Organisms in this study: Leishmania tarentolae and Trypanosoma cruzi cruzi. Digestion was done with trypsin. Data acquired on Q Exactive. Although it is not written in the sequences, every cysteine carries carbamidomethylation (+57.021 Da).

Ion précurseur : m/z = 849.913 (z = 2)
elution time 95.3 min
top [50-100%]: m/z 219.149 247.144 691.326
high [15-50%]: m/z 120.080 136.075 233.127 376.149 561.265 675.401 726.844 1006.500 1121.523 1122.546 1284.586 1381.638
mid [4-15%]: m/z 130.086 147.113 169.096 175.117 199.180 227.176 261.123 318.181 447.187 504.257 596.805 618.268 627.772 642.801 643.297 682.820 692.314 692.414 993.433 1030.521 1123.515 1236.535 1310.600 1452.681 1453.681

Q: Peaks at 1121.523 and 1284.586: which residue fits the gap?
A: Difference 163.063, in line with tyrosine (Y) (residue mass 163.063).

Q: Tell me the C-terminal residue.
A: Lysine (K).

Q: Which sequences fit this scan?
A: VFAPYN[Deamidated]SEDARGMIK, probability 99%

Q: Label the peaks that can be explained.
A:
F immonium	120.080
y1-NH3	130.086
Y immonium	136.075
y1	147.113
int. AP	169.096
a2	219.149
int. PY-CO	233.127
b2	247.144
int. PY	261.123
b3	318.181
int. PYN[Deamidated]	376.149
int. APYN[Deamidated]	447.187
y10 2+	561.265
y11 2+	642.801
y11 2+ isotope	643.297
y6	675.401
y12-NH3 2+	682.820
y12 2+	691.326
y13 2+	726.844
y9	1006.500
y10	1121.523
y11	1284.586
y12	1381.638
y13	1452.681
y13 isotope	1453.681

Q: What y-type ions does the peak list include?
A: y1, y6, y9, y10, y11, y12 and y13.

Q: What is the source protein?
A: Pyruvate dehydrogenase E1 component subunit beta (C3747_20g79, A0A2V2XA32, Trypanosoma cruzi), residues 163 to 177; it is shared, with other genes numbering 2.

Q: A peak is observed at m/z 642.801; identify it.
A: That peak, m/z 642.801, is y11 2+: the last 11 residues (YNSEDARGMIK), charge 2+.